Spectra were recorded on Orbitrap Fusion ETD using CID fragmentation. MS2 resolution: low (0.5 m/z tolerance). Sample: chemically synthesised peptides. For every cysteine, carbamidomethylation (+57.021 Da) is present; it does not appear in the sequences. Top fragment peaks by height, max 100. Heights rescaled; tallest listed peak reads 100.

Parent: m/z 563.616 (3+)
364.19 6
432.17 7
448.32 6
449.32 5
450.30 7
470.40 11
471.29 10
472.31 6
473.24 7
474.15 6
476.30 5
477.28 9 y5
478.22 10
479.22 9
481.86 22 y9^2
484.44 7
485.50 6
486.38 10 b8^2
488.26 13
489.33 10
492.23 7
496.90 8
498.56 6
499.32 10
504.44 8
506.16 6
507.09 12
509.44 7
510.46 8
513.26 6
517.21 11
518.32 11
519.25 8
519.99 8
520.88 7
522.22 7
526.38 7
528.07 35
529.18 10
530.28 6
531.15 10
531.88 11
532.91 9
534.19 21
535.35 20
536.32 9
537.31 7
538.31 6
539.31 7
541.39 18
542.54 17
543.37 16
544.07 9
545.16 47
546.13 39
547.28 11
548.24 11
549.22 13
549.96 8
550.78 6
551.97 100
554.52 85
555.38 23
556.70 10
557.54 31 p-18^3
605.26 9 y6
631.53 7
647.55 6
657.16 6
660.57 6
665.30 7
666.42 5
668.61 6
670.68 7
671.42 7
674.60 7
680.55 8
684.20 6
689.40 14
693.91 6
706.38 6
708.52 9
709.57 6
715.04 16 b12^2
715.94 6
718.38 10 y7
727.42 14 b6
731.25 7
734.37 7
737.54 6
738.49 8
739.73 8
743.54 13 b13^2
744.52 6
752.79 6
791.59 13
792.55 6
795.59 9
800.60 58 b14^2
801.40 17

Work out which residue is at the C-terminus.
A, alanine.

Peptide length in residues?
It contains 15 residues.

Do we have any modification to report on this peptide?
Yes. Mods: oxidation on M5.

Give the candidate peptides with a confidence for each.
LHIDM(+15.99)TPFLKESGNA
Confidence: almost certain

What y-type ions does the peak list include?
y5, y6, y7 and y9.

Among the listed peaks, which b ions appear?
b6, b8, b12, b13 and b14.

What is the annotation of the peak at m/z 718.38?
mz=718.38; ion=y7; description=the last 7 residues (LKESGNA), charge 1+